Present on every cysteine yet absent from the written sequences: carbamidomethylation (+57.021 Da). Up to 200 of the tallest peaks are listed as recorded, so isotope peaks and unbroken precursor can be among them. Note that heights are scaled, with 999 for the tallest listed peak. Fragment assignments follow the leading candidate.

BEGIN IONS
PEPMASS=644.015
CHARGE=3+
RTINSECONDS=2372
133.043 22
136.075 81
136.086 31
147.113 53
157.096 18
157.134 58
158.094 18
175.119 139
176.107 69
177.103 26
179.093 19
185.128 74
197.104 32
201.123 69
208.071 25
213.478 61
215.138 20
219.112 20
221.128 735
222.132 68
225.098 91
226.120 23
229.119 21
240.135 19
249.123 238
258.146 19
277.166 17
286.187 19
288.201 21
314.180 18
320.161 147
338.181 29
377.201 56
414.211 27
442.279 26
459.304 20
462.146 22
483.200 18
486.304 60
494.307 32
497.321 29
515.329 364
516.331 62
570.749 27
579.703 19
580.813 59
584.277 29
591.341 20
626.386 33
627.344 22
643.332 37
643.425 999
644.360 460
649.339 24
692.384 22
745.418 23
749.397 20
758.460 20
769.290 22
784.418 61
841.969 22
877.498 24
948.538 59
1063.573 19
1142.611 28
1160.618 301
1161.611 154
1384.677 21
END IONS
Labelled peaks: 147.113 = y(1) | 377.201 = y(3) | 591.341 = y(5) | 692.384 = y(6) | 877.498 = y(8) | 948.538 = y(9) | 1063.573 = y(10) | 1160.618 = y(11) | 580.813 = y(11)^2 | 649.339 = y(12)^2 | 749.397 = y(14)^2 | 249.123 = b(2) | 320.161 = b(3) | 258.146 = y(2)-18 | 338.181 = y(6)-17^2 | 1142.611 = y(11)-18 | 221.128 = a(2) | 157.134 = int AI-28 | 185.128 = int AI | 197.104 = int SH-28 | 201.123 = int IS | 215.138 = int TL | 219.112 = int FA | 225.098 = int SH | 222.132 = a(2) M+1 | 1161.611 = y(11) M+1
Sequences that fit:
1. TFAIISHPDAGKTTLTEK 0.99
Mods: none
Elemental formula: C86H140N22O28
Calculated mass: 1929.0207 Da
Explained intensity: 44%
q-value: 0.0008
Precursor neutral mass: 1929.023 Da

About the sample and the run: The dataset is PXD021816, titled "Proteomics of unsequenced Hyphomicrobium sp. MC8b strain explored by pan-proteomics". organism=Hyphomicrobium sp. MC8b. Sample conditions: strain: MC8b; material: cells; medium: mineral minimal medium; time: exponential phase; genome: PRJEB40967. Digest: trypsin. Instrument used: Q Exactive HF.